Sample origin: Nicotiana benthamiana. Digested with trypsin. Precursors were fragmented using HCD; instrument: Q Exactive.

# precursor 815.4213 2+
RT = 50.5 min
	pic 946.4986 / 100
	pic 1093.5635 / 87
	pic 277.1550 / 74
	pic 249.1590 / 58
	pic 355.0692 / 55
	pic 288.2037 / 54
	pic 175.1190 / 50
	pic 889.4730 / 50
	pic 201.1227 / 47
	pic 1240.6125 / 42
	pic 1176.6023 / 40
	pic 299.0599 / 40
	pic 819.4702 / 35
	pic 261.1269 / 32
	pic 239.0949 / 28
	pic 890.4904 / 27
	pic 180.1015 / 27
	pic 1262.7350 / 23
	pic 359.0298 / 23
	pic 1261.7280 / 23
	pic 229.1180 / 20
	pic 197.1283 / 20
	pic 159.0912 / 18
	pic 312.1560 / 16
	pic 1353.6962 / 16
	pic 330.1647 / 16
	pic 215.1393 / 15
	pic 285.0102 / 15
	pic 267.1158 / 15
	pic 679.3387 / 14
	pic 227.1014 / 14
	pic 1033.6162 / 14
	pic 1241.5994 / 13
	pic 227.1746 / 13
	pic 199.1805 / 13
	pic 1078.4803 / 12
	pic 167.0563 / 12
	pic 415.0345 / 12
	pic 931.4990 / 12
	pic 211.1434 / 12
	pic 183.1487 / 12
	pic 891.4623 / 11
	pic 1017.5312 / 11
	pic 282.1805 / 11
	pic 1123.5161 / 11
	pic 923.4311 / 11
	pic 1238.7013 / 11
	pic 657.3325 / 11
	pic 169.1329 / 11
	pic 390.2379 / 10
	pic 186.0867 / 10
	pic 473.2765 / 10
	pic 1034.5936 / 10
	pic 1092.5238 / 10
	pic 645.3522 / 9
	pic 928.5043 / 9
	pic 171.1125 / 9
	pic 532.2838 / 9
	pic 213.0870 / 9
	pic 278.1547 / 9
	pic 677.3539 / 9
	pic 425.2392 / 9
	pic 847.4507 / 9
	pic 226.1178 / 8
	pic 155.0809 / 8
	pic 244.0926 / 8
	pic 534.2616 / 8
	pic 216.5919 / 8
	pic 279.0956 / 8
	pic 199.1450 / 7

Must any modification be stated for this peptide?
Yes, list oxidation on M4.

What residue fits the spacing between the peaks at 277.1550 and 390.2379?
The step is 113.0829; leucine or isoleucine (L/I) has residue mass 113.0841 and matches it.

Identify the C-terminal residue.
R (arginine).

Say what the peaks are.
175.1190 -> y1+ +R, 288.2037 -> y2+ +L, 679.3387 -> y5+ +FED, 889.4730 -> y7+ +PL, 946.4986 -> y8+ +G, 1093.5635 -> y9+ +F, 1240.6125 -> y10+ +M[+15.9949], 1353.6962 -> y11+ +I, 677.3539 -> y11++, 277.1550 -> b2+ +YL, 390.2379 -> b3+ +I, 928.5043 -> y8-H2O+, 1176.6023 -> y10-CH4SO+, 645.3522 -> y11-CH4SO++, 473.2765 -> b4-CH4SO+, 249.1590 -> a2+

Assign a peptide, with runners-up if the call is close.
{"YLIM[+15.9949]FGPLFEDLR": "99%"}

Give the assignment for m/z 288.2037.
At m/z 288.2037 the ion is y2+, which denotes the last 2 residues (LR), charge 1+.

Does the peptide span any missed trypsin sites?
No missed sites.

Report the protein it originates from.
Uncharacterized protein LOC104221573 (LOC104221573, A0A1U7VX32, Nicotiana sylvestris), residues 90 to 102; it is shared, with other genes numbering 1.